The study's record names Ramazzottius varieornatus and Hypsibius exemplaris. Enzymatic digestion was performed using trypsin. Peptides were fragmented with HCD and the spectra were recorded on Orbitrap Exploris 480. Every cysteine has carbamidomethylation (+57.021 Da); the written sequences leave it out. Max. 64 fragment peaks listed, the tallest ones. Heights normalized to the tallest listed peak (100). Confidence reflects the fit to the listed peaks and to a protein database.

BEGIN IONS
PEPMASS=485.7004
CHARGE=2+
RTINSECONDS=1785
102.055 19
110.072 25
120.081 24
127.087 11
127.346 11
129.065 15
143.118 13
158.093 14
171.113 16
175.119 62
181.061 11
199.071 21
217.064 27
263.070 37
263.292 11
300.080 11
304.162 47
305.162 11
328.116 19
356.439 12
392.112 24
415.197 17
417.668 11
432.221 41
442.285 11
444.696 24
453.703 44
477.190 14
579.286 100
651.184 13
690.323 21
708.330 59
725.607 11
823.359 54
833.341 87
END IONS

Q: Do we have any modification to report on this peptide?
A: Yes, it has oxidation on M1.

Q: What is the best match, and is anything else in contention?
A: M(ox)DEFQER
Assignment confidence: confident

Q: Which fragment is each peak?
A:
102.055,imm. E
120.081,imm. F
158.093,y1-NH3
175.119,y1
199.071,b2-CH4SO
263.070,b2
304.162,y2
328.116,b3-CH4SO
392.112,b3
415.197,y3-NH3
432.221,y3
453.703,parent-CH4SO++
477.190,parent-NH3++
579.286,y4
690.323,y5-H2O
708.330,y5
823.359,y6

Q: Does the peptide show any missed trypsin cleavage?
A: Zero missed sites.

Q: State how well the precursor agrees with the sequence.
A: Referenced to the computed m/z of 485.7004, the error is +0.1 ppm.

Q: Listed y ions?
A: y1, y2, y3, y4, y5 and y6.

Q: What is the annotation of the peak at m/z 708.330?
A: It is y5 at m/z 708.330: the last 5 residues (EFQER), charge 1+.